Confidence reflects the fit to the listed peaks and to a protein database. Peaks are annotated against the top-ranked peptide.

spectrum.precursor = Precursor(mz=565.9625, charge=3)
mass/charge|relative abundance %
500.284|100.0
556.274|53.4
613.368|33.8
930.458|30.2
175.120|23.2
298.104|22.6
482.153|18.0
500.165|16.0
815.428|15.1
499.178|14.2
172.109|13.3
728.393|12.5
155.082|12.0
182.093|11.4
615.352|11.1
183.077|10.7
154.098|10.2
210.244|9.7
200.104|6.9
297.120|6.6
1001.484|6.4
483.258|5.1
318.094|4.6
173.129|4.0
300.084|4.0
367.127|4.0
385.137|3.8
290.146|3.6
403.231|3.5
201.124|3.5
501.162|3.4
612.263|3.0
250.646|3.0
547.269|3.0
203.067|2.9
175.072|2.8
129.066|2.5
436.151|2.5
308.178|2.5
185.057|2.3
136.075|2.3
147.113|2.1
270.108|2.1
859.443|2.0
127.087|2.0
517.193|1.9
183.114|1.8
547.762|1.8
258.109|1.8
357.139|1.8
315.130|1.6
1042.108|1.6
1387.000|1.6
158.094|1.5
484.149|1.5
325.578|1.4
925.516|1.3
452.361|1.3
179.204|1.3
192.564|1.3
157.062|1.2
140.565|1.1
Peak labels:
175.120: y1
290.146: y2
403.231: y3
500.284: y4
250.646: y4^2+
613.368: y5
728.393: y6
815.428: y7
930.458: y8
1001.484: y9
158.094: y1-NH3
483.258: y4-NH3
556.274: y10-H2O^2+
129.066: GA internal
172.109: QA-CO internal
175.072: DS-CO internal
185.057: DS-H2O internal
200.104: QA internal
203.067: DS internal
300.084: DSD-H2O internal
315.130: QAD internal
318.094: DSD internal
Leading candidate: VPNGAKQADSDIPLDR
How sure: 99%
Lower-ranked matches: none
Modifications: none | Bond coverage: 9 of 15 | Protein's organism: Homo sapiens | Precursor neutral mass: 1694.866 Da

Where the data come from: The sample was sourced from Homo sapiens. Digestion enzyme: trypsin. Spectra were acquired by HCD fragmentation; the instrument was LTQ Orbitrap.